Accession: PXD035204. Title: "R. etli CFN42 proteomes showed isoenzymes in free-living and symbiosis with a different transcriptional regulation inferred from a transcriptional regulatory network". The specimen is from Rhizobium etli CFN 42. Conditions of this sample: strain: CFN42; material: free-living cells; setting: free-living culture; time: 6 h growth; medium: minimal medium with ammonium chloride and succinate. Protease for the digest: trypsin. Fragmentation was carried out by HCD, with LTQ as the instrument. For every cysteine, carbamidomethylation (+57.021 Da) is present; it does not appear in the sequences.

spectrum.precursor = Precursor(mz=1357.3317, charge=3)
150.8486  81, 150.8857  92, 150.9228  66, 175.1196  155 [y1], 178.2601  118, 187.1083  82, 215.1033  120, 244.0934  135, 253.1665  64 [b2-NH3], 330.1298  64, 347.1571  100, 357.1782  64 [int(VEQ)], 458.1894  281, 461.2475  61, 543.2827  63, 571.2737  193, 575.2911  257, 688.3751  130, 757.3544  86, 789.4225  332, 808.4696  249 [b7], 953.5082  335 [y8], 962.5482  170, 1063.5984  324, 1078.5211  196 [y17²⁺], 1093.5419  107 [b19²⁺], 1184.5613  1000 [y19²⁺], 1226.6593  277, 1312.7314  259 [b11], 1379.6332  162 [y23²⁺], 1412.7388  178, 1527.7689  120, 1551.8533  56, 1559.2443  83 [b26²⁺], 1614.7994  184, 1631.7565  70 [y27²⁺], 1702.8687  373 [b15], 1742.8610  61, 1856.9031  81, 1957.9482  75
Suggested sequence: LRVPLNDYIIDTSSDPDRDYYEFLSEPPVEQVER
Probability correct: 60%
Measured neutral mass: 4068.973 Da